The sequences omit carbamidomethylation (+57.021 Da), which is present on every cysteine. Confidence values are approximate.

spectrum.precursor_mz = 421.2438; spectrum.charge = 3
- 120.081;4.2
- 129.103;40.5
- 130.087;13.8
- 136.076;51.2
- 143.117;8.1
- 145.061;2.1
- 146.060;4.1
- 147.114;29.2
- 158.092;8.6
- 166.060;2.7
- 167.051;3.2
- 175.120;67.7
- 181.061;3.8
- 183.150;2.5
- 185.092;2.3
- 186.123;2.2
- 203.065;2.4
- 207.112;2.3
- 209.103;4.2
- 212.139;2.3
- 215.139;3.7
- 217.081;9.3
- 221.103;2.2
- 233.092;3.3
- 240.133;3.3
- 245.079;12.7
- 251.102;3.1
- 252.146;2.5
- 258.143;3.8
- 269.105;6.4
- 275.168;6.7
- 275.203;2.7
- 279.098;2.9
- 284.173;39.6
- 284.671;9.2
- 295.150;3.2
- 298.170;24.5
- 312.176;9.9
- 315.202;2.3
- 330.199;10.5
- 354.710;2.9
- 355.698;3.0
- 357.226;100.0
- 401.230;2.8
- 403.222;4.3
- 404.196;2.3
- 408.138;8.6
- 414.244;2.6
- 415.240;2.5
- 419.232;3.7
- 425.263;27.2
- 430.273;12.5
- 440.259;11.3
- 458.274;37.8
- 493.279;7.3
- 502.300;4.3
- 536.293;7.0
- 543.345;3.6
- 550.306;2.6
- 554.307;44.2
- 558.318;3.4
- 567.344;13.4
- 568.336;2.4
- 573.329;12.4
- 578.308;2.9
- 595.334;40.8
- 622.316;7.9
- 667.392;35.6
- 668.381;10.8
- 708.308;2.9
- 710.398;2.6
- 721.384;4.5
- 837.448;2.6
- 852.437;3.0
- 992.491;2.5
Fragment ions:
  175.12 y1+
  312.18 y2+
  425.26 y3+
  554.31 y4+
  667.39 y5+
  186.12 b3++
  458.27 b4+
  595.33 b5+
  298.17 b5++
  354.71 b6++
  837.45 b7+
  419.23 b7++
  158.09 y1-NH3+
  295.15 y2-NH3+
  536.29 y4-H2O+
  440.26 b4-H2O+
  578.31 b5-NH3+
  415.24 prec-H2O+++
  493.28 HLEL internal
Sequence: RLTSHLELHR (very strong, 99%)
Bond coverage: 7 of 9
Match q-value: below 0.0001
Protein match: Small ribosomal subunit protein uS15c (rps15, P56805)
Position in protein: 33-42
Protein's organism: Arabidopsis thaliana

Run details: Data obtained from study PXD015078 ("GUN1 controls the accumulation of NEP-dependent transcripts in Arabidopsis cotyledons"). Material from Arabidopsis thaliana was analysed. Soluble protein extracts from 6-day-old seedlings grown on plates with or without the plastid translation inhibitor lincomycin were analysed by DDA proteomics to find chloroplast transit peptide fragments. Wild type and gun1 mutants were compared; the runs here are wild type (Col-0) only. Recorded for this sample: strain: Col-0; genotype: wild type; material: seedlings (cotyledons); treatment: none (no lincomycin); time: 6 days after sowing; extract: soluble protein fraction. The enzyme used for digestion was trypsin. Instrument used: Q Exactive.